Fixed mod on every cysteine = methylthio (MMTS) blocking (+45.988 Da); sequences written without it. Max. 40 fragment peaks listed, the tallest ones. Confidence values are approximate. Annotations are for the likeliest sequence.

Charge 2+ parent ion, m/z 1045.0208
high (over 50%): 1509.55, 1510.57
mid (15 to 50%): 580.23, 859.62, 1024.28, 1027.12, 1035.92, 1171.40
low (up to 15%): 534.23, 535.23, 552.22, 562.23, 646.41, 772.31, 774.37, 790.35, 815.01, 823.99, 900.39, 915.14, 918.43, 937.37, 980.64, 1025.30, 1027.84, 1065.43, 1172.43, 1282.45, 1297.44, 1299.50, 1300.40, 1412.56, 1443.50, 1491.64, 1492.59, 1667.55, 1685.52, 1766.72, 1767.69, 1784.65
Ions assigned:
| m/z | ion |
|---|---|
| 646.41 | y7 |
| 774.37 | y8 +Q |
| 937.37 | y9 +Y |
| 1024.28 | y10 +S |
| 1171.40 | y11 +F |
| 1299.50 | y12 +Q |
| 1412.56 | y13 +I |
| 1509.55 | y14 +P |
| 823.99 | y15++ +H |
| 859.62 | y16++ +A |
| 980.64 | y18++ +LE |
| 580.23 | b5 |
| 790.35 | b7 +PI |
| 918.43 | b8 +Q |
| 1065.43 | b9 +F |
| 1443.50 | b12 +SYQ |
| 1685.52 | b15 +GGQ |
| 1784.65 | b16 +V |
| 1282.45 | y12-NH3 |
| 1491.64 | y14-H2O |
| 1492.59 | y14-NH3 |
| 815.01 | y15-H2O++ |
| 562.23 | b5-H2O |
| 772.31 | b7-H2O |
| 900.39 | b8-H2O |
| 1297.44 | b11-H2O |
| 1667.55 | b15-H2O |
| 1766.72 | b16-H2O |
| 552.22 | a5 |
| 1035.92 | p-H2O++ |
| 1025.30 | y10 iso1 |
| 1172.43 | y11 iso1 |
| 1300.40 | y12 iso1 |
| 1510.57 | y14 iso1 |
Suggested sequence: ELEAHPIQFSYQGGQVGTK (99%)
Chemical formula: C93H141N25O30; Theoretical neutral mass: 2088.0276 Da; Precursor mass error: -0.3 ppm; Bonds covered: 13 of 18; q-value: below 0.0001; Residues the ladder does not order: L2-E3, G13-Q15, G17-K19

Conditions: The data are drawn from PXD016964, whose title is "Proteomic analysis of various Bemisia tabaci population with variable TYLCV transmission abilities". Sample origin: Bemisia tabaci. Recorded for this sample: material: whole adult insects; medium: cotton seedlings. The peptides come from proteins digested with trypsin. The instrument used was LTQ Orbitrap Velos. Fragment m/z values are accurate only to about 0.5.